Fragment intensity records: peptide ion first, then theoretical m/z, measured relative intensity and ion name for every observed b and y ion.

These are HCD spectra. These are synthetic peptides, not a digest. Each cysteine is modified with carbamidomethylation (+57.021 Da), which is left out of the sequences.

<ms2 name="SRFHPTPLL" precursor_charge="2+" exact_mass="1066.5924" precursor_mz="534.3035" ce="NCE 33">
<productMz>132.102 244.140 245.186 264.638 313.164 342.239 363.688 391.209 412.214 443.286 468.756 528.268 540.339 625.320 726.368 936.505</productMz>
<rel>5 4 15 4 4 79 42 5 19 5 22 100 7 4 60 4</rel>
<annotation>"y(1)" "b(2)" "y(2)" "b(4)^2+" "b(5)^2+" "y(3)" "b(6)^2+" "b(3)" "b(7)^2+" "y(4)" "b(8)^2+" "b(4)" "y(5)" "b(5)" "b(6)" "b(8)"</annotation>
</ms2>

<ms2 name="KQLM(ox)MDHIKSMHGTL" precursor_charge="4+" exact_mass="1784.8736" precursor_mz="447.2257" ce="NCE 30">
<productMz>132.102 233.150 257.161 259.144 341.852 370.245 387.202 410.211 427.230 450.707 499.577 512.274 517.280 518.584 552.267 553.267 558.270 569.787 635.308 645.302 708.825 763.348 773.397 900.407</productMz>
<rel>100 16 7 4 4 29 19 6 22 10 11 17 11 21 56 29 9 16 18 7 5 11 8 5</rel>
<annotation>"y(1)" "y(2)" "b(2)" "b(4)^2+" "y(9)^3+" "b(3)" "y(7)^2+" "b(10)^3+" "y(4)" "b(7)^2+" "b(12)^3+" "y(9)^2+" "b(4)" "b(13)^3+" "b(14)^3+" "y(14)^3+" "y(5)" "y(10)^2+" "y(11)^2+" "y(6)" "y(12)^2+" "b(6)" "y(7)" "b(7)"</annotation>
</ms2>

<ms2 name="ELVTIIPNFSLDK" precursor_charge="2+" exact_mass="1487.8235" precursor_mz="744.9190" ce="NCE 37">
<productMz>147.113 243.134 262.140 342.202 375.224 410.714 443.250 462.256 467.256 556.334 609.324 723.367 820.420 933.504 1046.588 1147.636 1246.704</productMz>
<rel>3 56 8 8 6 3 8 19 1 1 15 8 100 25 5 9 2</rel>
<annotation>"y(1)" "b(2)" "y(2)" "b(3)" "y(3)" "y(7)^2+" "b(4)" "y(4)" "y(8)^2+" "b(5)" "y(5)" "y(6)" "y(7)" "y(8)" "y(9)" "y(10)" "y(11)"</annotation>
</ms2>

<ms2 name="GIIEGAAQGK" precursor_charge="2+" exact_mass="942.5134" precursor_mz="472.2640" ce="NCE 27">
<productMz>147.113 171.113 204.134 284.197 332.193 387.211 403.230 474.267 531.289 660.331 773.415</productMz>
<rel>15 28 10 19 7 37 13 10 100 100 52</rel>
<annotation>"y(1)" "b(2)" "y(2)" "b(3)" "y(3)" "y(8)^2+" "y(4)" "y(5)" "y(6)" "y(7)" "y(8)"</annotation>
</ms2>

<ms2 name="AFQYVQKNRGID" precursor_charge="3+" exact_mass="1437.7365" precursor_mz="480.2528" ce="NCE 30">
<productMz>134.045 219.113 247.129 347.171 351.698 415.728 460.251 465.262 546.793 574.294 596.815 610.823 684.357 702.389 830.448 929.516 1092.580</productMz>
<rel>52 30 2 7 6 14 7 26 85 25 1 100 50 30 34 21 6</rel>
<annotation>"y(1)" "b(2)" "y(2)" "b(3)" "y(6)^2+" "y(7)^2+" "y(4)" "y(8)^2+" "y(9)^2+" "y(5)" "b(10)^2+" "y(10)^2+" "y(11)^2+" "y(6)" "y(7)" "y(8)" "y(9)"</annotation>
</ms2>

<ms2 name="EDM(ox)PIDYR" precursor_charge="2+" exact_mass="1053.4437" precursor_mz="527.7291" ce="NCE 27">
<productMz>175.119 245.077 332.177 338.182 392.112 405.694 453.209 463.208 566.293 602.249 663.346 810.381</productMz>
<rel>3 4 18 38 10 15 24 1 5 1 100 3</rel>
<annotation>"y(1)" "b(2)" "y(5)^2+" "y(2)" "b(3)" "y(6)^2+" "y(3)" "y(7)^2+" "y(4)" "b(5)" "y(5)" "y(6)"</annotation>
</ms2>